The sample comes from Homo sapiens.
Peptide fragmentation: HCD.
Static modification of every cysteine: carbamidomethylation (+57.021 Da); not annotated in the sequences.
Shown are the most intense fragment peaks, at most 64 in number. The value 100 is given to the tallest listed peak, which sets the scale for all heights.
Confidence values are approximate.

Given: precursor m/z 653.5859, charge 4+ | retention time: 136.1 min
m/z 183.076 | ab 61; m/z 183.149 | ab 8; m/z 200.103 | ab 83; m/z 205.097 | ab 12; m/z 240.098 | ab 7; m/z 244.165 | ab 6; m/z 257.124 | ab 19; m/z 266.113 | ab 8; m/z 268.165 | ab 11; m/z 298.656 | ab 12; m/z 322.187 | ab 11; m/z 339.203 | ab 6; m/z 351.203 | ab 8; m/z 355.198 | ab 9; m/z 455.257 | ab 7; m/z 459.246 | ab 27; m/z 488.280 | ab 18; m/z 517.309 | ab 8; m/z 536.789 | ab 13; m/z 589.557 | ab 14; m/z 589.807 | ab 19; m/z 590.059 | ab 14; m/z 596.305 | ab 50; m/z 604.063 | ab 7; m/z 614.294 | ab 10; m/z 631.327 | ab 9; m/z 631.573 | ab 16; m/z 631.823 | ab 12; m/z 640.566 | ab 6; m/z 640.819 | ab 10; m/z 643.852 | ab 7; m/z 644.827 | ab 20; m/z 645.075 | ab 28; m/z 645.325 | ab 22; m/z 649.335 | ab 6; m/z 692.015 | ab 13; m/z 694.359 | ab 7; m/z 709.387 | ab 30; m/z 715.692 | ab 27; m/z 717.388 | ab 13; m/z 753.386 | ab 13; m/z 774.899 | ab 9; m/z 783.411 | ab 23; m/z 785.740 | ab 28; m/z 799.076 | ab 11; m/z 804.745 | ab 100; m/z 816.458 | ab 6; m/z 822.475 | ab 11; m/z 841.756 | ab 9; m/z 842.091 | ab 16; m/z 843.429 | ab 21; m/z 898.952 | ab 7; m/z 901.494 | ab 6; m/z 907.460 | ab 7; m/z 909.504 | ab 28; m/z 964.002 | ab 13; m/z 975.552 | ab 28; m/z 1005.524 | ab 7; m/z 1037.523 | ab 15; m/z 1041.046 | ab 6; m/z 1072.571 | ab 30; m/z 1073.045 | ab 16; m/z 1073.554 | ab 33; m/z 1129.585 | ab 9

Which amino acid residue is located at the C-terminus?
Residue: arginine (R).

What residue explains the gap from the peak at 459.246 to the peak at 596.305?
Between the peaks lies a gap of 137.059, matching histidine (H), for which the residue mass is 137.059.

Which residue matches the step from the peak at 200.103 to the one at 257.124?
With a residue mass of 57.021, glycine (G) matches the gap of 57.021.

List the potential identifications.
AQGPLAM(ox)LQHFDTIYSILHHFR, 0.99

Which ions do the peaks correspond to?
y2 at 322.187; y3 at 459.246; y4 at 596.305; y4^2 at 298.656; y5 at 709.387; y5^2 at 355.198; y6 at 822.475; y7 at 909.504; y7^2 at 455.257; y8 at 1072.571; y8^2 at 536.789; y10^2 at 643.852; y12^2 at 774.899; y13^2 at 843.429; y14^2 at 907.460; y15^2 at 964.002; y16^2 at 1037.523; y16^3 at 692.015; y17^2 at 1073.045; y17^3 at 715.692; y18^2 at 1129.585; y18^3 at 753.386; y19^3 at 785.740; y19^4 at 589.557; y20^3 at 804.745; b2 at 200.103; b3 at 257.124; y14-NH3^2 at 898.952; y16-CH4SO^2 at 1005.524; y17-CH4SO^2 at 1041.046; b2-NH3 at 183.076; b3-NH3 at 240.098; parent-NH3^4 at 649.335; internal GPL at 268.165; internal GPLA at 339.203; y19^4 iso1 at 589.807; y19^4 iso2 at 590.059; y17^2 iso1 at 1073.554